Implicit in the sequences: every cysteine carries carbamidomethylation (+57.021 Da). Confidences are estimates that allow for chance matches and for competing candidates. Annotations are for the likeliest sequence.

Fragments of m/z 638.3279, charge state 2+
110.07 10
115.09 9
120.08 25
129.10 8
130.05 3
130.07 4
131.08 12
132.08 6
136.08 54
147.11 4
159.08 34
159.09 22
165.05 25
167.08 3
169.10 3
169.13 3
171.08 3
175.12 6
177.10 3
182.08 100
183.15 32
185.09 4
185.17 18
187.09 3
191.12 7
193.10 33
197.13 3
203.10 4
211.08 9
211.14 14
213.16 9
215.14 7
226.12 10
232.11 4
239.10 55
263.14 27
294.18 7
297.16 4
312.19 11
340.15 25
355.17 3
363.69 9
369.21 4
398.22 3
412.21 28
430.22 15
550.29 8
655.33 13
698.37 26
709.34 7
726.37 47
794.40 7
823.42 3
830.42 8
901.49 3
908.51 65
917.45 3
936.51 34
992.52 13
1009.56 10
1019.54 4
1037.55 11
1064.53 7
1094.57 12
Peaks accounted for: 182.08 -> y1; 239.10 -> y2; 340.15 -> y3; 550.29 -> y5; 430.22 -> b3; 655.33 -> b5; 726.37 -> b6; 363.69 -> b6^2; 823.42 -> b7; 412.21 -> b7^2; 936.51 -> b8; 1037.55 -> b9; 1094.57 -> b10; 709.34 -> b6-NH3; 355.17 -> b6-NH3^2; 1019.54 -> b9-H2O; 698.37 -> a6; 908.51 -> a8; 1009.56 -> a9; 131.08 -> internal TG-CO; 159.08 -> internal TG; 169.10 -> internal AP; 183.15 -> internal PI-CO; 197.13 -> internal IT-H2O; 211.14 -> internal PI; 215.14 -> internal IT; 226.12 -> internal PQ; 294.18 -> internal PIT-H2O; 297.16 -> internal PQA; 312.19 -> internal PIT; 369.21 -> internal PITG; 136.08 -> Y immonium; 159.09 -> W immonium
Rank 1: WSRPQAPITGY - secure
Error: +0.4 ppm; Explained intensity: 72%; Bond coverage: 7 of 10; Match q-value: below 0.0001; From protein: Fibronectin (FN1, P02751); Position in protein: 831-841; Organism: Homo sapiens; Measured neutral mass: 1274.641 Da; Termini: one end was not made by the enzyme

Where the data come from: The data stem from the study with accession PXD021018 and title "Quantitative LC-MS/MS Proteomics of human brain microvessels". Taxon: Homo sapiens. The sample: material: brain microvessels; extract: tryptic peptides (FASP). Digestion protease: trypsin. How were the spectra acquired? On Q Exactive HF, using HCD.